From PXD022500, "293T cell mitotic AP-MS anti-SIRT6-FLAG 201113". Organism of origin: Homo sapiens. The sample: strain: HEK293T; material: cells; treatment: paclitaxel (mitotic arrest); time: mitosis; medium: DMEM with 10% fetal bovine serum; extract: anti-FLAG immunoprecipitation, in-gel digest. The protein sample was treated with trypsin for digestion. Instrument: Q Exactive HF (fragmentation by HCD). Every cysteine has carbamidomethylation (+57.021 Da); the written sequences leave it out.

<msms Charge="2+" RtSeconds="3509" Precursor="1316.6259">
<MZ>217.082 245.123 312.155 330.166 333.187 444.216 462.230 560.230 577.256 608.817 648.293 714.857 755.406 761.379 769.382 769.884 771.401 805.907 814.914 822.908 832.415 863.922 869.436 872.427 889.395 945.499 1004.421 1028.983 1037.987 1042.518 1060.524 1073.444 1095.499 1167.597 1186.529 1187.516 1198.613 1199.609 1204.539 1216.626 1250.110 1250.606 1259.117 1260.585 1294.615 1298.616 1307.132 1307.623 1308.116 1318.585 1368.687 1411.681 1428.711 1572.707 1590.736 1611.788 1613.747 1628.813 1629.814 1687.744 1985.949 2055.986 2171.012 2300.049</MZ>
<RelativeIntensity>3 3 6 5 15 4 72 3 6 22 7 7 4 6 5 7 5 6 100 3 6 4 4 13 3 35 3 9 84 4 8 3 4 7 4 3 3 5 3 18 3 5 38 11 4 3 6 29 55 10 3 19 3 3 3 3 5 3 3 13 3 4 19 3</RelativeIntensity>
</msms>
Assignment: DTILDW[Oxidation]EDSLPDRDLALADEASR
Estimated confidence: 75%
Could also be: something else (prob. 25%)
Precursor neutral mass: 2631.237 Da
Peak assignments: {"y3+": 333.19, "y4+": 462.23, "y5+": 577.26, "y6+": 648.29, "y7+": 761.38, "y8+": 832.42, "y9+": 945.50, "y10+": 1060.52, "y11+": 1216.63, "y11++": 608.82, "y13+": 1428.71, "y13++": 714.86, "y14++": 771.40, "y15+": 1628.81, "y15++": 814.91, "y16++": 872.43, "y18++": 1037.99, "y19++": 1095.50, "y22++": 1259.12, "b2+": 217.08, "b3+": 330.17, "b7+": 889.40, "b8+": 1004.42, "b10+": 1204.54, "b13+": 1572.71, "b14+": 1687.74, "b18+": 2055.99, "b19+": 2171.01, "b20+": 2300.05, "y2-NH3+": 245.12, "y4-H2O+": 444.22, "y5-NH3+": 560.23, "y10-H2O+": 1042.52, "y11-H2O+": 1198.61, "y11-NH3+": 1199.61, "y13-NH3+": 1411.68, "y15-NH3+": 1611.79, "y15-H2O++": 805.91, "y16-NH3++": 863.92, "y18-H2O++": 1028.98, "y22-H2O++": 1250.11, "b3-H2O+": 312.16, "b9-H2O+": 1073.44, "b10-H2O+": 1186.53, "prec-H2O++": 1307.62, "prec-NH3++": 1308.12, "y22-H2O++ M+1": 1250.61, "y15+ M+1": 1629.81}